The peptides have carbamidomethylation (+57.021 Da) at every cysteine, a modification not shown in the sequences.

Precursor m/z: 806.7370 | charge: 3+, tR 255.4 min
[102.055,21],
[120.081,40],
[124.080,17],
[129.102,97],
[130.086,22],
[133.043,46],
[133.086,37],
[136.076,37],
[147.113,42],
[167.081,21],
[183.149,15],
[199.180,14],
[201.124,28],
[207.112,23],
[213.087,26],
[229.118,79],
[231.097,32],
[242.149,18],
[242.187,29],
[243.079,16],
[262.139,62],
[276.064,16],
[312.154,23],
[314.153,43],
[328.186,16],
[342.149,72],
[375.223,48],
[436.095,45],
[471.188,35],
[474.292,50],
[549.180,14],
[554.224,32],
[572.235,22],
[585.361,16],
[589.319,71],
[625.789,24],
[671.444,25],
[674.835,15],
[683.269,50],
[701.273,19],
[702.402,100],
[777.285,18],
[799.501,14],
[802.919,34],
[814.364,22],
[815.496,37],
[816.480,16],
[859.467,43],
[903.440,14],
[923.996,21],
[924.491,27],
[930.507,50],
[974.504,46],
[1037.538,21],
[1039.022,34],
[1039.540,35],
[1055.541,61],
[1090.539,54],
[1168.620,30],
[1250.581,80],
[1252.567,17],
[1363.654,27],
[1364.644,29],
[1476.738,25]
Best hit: (pyro)-QMVETELKLICCDILDVLDK
Probability: 0.99
Mods: cyclisation to pyroglutamate on the N-terminus
Protein match: 14-3-3 protein epsilon (YWHAE, P62258)
Location: 87-106
Observed mass: 2417.189 Da
Matched peaks: immonium E (102.055); y(1)-H2O (129.102); y(1)-NH3 (130.086); immonium C(cam) (133.043); y(1) (147.113); int. VE-CO (201.124); int. ET-H2O (213.087); int. VE (229.118); int. ET (231.097); int. LK (242.187); b(2) (243.079); y(2) (262.139); int. CD (276.064); a(3) (314.153); int. LDV (328.186); b(3) (342.149); y(3) (375.223); int. CCD (436.095); b(4) (471.188); y(4) (474.292); int. ICCD (549.180); b(5)-H2O (554.224); b(5) (572.235); y(5) (589.319); y(10)²⁺ (625.789); b(6)-H2O (683.269); b(6) (701.273); y(6) (702.402); y(13)²⁺ (802.919); b(7) (814.364); y(7) (815.496); y(14)²⁺ (859.467); y(15)²⁺ (923.996); y(15)²⁺ iso1 (924.491); y(8) (930.507); y(16)²⁺ (974.504); b(9)-H2O (1037.538); y(17)²⁺ (1039.022); b(9) (1055.541); y(9) (1090.539); b(10) (1168.620); y(10) (1250.581); y(11) (1363.654); y(12) (1476.738)

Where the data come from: organism=Homo sapiens. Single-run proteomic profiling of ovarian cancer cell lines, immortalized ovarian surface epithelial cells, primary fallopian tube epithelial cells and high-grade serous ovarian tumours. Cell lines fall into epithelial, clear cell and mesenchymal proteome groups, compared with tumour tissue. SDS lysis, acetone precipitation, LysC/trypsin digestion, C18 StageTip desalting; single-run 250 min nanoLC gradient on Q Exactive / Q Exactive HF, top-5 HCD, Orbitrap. The protein sample was treated with trypsin for digestion. Frag. method: HCD.